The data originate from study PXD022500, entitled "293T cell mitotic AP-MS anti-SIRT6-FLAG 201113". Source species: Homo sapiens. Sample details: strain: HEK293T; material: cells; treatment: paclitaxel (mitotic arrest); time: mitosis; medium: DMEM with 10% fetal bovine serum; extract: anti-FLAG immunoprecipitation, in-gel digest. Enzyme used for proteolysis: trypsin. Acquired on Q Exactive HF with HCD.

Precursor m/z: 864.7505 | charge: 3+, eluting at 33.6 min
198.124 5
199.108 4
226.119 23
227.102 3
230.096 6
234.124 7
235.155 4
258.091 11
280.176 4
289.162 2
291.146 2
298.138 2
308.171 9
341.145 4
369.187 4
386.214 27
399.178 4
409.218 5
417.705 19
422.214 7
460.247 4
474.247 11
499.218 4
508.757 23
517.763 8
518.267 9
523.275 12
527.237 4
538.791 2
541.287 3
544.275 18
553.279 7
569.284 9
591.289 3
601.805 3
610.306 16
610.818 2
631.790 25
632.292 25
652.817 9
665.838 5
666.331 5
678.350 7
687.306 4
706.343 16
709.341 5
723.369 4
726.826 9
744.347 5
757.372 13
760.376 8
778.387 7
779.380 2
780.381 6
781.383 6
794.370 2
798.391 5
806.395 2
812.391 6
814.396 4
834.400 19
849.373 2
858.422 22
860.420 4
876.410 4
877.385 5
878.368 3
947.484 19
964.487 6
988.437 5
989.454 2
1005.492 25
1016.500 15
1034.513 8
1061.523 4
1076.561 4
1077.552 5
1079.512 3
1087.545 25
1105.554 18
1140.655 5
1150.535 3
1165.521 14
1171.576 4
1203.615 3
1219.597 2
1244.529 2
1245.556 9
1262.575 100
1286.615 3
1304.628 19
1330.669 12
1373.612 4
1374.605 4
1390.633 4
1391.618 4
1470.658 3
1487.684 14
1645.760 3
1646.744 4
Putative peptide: [Carbamidomethyl]-LHNFHQLSAPQPC[Carbamidomethyl]FTFSHPNR, 70%
Peak annotations:
289.162 y2
386.214 y3
523.275 y4
610.306 y5
757.372 y6
858.422 y7
1005.492 y8
1165.521 y9
1262.575 y10
631.790 y10(2+)
1390.633 y11
1487.684 y12
744.347 y12(2+)
1645.760 y14
308.171 b2
422.214 b3
569.284 b4
706.343 b5
834.400 b6
417.705 b6(2+)
947.484 b7
474.247 b7(2+)
1034.513 b8
517.763 b8(2+)
1105.554 b9
553.279 b9(2+)
601.805 b10(2+)
1330.669 b11
665.838 b11(2+)
794.370 b13(2+)
369.187 y3-17
1245.556 y10-17
1373.612 y11-17
687.306 y11-17(2+)
1470.658 y12-17
1016.500 b8-18
508.757 b8-18(2+)
1087.545 b9-18
544.275 b9-18(2+)
280.176 a2
541.287 a4
678.350 a5
1077.552 a9
198.124 int. PQ-28
226.119 int. PQ
230.096 int. PC[Carbamidomethyl]-28
258.091 int. PC[Carbamidomethyl]
399.178 int. HNF
527.237 int. NFHQ
518.267 b8(2+) M+1
632.292 y10(2+) M+1
1374.605 y11-17 M+1